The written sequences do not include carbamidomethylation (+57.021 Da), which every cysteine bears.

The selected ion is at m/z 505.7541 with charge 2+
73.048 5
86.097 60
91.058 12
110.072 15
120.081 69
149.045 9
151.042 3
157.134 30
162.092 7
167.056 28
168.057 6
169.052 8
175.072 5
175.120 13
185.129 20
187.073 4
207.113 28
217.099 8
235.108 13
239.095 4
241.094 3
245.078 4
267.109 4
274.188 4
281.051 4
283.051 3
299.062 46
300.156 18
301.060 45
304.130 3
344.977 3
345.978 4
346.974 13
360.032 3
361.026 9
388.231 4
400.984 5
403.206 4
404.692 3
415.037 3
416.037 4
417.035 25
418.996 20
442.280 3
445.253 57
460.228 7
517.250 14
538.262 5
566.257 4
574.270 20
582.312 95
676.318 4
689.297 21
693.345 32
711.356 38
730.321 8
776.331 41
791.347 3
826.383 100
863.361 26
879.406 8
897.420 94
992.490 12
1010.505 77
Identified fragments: 175.120 = y1 +R, 274.188 = y2 +V, 388.231 = y3 +N, 445.253 = y4 +G, 582.312 = y5 +H, 711.356 = y6 +E, 826.383 = y7 +D, 897.420 = y8 +A, 185.129 = b2 +LA, 300.156 = b3 +D, 566.257 = b5 +EH, 693.345 = y6-H2O, 404.692 = y7-H2O++, 879.406 = y8-H2O, 157.134 = a2, 538.262 = a5, 1010.505 = prec, 187.073 = internal AD, 245.078 = internal DE, 267.109 = internal EH, 86.097 = immonium L/I, 110.072 = immonium H
Shortlist:
  LADEHGNVR	almost certain
Chemical formula: C41H67N15O15 | Monoisotopic mass: 1009.4941 Da | Precursor error: -0.5 ppm | Intensity explained: 55% | Organism: Enterobacter cloacae | Precursor neutral mass: 1009.494 Da | Residues whose order the peaks leave open: none

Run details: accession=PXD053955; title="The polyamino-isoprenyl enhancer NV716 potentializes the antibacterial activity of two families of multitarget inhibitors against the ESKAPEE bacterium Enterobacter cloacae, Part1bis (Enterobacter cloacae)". Source species: Enterobacter cloacae. Conditions of this sample: strain: ATCC 23355; material: cell lysate; extract: streptavidin enrichment of click-labelled proteins. Protein cleavage by trypsin. Spectra were acquired on Q Exactive Plus. Charge deconvolution was applied to those fragments whose charge was readable.